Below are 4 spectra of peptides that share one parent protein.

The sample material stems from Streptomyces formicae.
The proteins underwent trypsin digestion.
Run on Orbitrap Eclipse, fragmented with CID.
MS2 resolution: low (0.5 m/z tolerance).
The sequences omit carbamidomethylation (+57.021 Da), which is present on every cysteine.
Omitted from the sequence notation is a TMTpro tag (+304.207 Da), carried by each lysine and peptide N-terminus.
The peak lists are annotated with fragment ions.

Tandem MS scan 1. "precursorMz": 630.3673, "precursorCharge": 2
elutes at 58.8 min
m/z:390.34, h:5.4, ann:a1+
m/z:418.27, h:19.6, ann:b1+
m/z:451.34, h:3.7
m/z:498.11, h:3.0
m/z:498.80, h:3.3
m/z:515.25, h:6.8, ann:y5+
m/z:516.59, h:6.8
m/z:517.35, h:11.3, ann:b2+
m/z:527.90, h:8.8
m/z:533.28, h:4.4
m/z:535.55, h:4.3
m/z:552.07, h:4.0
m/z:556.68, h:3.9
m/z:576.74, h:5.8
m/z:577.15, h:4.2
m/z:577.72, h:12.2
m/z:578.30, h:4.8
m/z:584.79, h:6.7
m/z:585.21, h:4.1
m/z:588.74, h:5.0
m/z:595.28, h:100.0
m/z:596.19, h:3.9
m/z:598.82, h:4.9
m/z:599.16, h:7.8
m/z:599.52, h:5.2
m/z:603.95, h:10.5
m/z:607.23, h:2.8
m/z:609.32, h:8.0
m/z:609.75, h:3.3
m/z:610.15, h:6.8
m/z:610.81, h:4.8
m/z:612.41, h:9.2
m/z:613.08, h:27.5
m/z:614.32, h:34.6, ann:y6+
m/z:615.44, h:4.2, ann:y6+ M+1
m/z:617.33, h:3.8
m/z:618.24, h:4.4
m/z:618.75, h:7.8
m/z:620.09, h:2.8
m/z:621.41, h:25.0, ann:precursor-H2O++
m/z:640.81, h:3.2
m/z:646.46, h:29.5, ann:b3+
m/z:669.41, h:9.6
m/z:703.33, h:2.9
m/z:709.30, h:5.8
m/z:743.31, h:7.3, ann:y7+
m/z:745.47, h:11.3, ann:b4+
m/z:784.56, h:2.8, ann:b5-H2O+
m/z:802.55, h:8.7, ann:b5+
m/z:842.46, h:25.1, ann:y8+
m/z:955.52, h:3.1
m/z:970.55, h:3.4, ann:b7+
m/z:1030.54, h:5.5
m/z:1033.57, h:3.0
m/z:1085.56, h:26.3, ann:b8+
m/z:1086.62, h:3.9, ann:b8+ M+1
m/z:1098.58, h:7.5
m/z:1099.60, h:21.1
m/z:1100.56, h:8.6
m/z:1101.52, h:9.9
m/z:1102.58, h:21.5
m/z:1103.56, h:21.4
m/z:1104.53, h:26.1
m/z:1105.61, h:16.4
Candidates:
- IVEVGPADR, 99%

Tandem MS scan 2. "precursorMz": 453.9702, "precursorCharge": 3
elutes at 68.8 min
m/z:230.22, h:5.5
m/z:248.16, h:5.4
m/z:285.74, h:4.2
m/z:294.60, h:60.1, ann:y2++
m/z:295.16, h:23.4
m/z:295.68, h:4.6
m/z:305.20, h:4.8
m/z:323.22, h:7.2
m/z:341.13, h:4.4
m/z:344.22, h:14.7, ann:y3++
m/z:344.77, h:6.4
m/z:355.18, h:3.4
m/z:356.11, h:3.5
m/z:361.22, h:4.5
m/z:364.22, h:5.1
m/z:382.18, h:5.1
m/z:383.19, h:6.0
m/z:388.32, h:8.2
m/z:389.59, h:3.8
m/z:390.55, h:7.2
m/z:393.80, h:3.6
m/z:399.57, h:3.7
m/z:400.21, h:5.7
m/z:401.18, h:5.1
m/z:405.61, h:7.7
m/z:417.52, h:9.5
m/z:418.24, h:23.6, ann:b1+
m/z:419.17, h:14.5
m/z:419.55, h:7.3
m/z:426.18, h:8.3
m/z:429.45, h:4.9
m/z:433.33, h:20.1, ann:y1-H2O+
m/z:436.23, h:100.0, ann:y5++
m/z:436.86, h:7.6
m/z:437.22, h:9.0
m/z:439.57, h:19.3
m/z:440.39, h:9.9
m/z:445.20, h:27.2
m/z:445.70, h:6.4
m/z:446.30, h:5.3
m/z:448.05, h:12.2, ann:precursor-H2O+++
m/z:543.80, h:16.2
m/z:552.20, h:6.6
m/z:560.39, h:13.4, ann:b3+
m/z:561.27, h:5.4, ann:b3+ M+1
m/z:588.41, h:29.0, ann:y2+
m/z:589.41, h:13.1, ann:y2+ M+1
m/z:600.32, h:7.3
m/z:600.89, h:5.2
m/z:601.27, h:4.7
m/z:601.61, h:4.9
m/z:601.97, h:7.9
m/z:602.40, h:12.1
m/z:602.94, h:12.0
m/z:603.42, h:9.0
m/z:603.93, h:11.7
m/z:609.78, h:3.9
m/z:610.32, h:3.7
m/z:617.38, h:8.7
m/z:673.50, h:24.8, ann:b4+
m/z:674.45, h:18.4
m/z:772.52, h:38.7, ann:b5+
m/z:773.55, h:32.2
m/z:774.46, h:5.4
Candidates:
- IAALVHK, 95%

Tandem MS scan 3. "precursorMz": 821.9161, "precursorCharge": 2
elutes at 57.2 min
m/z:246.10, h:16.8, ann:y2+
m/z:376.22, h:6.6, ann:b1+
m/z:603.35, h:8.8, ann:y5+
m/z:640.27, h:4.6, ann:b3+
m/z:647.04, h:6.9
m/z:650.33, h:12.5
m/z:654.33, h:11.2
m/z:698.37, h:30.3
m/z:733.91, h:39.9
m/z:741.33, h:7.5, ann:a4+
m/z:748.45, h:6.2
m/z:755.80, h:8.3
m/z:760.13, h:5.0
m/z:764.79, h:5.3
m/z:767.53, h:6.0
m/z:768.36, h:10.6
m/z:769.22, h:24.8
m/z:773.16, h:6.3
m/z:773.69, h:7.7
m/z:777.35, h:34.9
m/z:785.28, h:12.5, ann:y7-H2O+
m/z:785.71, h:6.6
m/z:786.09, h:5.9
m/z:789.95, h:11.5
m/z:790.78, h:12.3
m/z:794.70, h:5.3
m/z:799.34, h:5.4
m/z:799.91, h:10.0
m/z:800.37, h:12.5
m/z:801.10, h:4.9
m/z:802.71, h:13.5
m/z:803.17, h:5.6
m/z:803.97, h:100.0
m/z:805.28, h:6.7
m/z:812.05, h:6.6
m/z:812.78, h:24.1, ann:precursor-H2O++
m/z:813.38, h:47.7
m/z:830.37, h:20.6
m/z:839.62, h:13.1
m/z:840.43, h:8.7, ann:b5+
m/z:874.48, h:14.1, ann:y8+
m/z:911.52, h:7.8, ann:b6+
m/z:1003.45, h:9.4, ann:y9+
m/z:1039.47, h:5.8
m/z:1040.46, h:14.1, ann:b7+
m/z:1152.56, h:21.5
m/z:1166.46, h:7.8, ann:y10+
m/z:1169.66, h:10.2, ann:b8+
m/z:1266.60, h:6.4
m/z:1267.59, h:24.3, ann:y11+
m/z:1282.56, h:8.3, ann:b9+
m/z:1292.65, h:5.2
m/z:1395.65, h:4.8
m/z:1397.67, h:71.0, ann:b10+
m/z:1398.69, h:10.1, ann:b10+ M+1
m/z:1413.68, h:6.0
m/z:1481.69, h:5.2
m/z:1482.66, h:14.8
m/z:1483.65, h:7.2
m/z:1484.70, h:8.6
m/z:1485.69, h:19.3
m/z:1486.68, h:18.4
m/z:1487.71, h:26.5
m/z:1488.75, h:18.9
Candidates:
- ATYEAAEEIDAR, 99%

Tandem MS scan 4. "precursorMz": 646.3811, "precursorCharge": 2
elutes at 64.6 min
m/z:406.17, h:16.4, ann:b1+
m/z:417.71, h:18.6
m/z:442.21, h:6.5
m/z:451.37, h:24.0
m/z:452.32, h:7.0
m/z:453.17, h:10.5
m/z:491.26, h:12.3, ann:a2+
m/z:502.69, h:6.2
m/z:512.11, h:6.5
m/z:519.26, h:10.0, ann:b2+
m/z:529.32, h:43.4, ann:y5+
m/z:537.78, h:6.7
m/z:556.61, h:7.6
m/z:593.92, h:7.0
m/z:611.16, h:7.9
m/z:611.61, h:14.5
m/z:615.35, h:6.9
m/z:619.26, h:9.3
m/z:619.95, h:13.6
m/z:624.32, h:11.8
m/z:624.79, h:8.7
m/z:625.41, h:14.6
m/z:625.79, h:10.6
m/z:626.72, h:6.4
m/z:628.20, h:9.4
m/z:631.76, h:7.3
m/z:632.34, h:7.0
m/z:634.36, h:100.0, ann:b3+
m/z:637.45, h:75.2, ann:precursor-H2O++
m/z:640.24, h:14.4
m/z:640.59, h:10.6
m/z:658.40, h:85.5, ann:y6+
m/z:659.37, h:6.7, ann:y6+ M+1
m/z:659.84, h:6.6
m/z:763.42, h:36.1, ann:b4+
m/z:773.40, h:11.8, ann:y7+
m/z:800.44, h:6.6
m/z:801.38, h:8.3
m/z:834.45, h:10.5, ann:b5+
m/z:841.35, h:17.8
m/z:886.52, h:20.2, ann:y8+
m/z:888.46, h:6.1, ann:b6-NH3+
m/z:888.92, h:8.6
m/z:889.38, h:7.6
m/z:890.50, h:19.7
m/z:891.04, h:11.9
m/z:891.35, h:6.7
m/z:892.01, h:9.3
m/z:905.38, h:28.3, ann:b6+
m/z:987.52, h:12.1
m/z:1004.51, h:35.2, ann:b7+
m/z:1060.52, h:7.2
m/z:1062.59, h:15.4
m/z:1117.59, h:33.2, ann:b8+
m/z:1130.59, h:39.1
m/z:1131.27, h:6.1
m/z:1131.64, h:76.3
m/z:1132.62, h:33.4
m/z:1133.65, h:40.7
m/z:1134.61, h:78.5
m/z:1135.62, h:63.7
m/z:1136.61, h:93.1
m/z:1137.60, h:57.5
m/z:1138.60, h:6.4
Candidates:
- TLDEAAVLR, 99%

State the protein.
S-adenosylhomocysteine deaminase, Methylthioadenosine deaminase (KY5_1475, A0A291Q4R5).

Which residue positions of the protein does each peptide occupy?
IVEVGPADR (46-54), ATYEAAEEIDAR (57-68), IAALVHK (333-339), TLDEAAVLR (428-436).

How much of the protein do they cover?
Covered: 37 of 451 residues = 8%.